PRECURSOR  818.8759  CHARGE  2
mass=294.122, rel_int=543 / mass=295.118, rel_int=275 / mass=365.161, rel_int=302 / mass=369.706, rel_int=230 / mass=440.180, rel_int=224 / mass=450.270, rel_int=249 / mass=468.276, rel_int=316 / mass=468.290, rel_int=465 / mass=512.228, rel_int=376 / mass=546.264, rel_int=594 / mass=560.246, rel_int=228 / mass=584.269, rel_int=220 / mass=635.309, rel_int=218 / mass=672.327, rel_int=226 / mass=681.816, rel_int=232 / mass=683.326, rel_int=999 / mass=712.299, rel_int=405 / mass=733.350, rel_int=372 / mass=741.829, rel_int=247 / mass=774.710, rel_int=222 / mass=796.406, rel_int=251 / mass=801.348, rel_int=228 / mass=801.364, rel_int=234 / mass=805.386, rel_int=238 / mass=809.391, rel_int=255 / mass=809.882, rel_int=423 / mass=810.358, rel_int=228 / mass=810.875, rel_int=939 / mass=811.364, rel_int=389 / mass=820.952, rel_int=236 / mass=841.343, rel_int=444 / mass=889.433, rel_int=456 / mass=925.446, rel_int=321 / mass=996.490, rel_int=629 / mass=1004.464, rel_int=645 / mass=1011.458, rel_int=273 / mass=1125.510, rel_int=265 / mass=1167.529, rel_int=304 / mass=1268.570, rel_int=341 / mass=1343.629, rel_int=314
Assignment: [Formyl]-HQAFEAELHANADR (weak, 55%)
Peak annotations:
- 683.33: y6+
- 996.49: y9+
- 546.26: y5+
- 294.12: b2+
- 841.34: b7+
- 809.88: precursor-H2O++
- 712.30: b6+
- 512.23: b4+
- 925.45: y8+
- 1343.63: y12+
- 365.16: b3+
- 1125.51: y10+
- 796.41: y7+
- 810.36: precursor-NH3++
- 672.33: y12++

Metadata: Taxon: Homo sapiens. Sample conditions: material: cerebral cortex; clinical group: chronic traumatic encephalopathy; extract: sarkosyl-insoluble fraction. enzyme=trypsin. Tandem mass spectra were obtained on timsTOF Pro.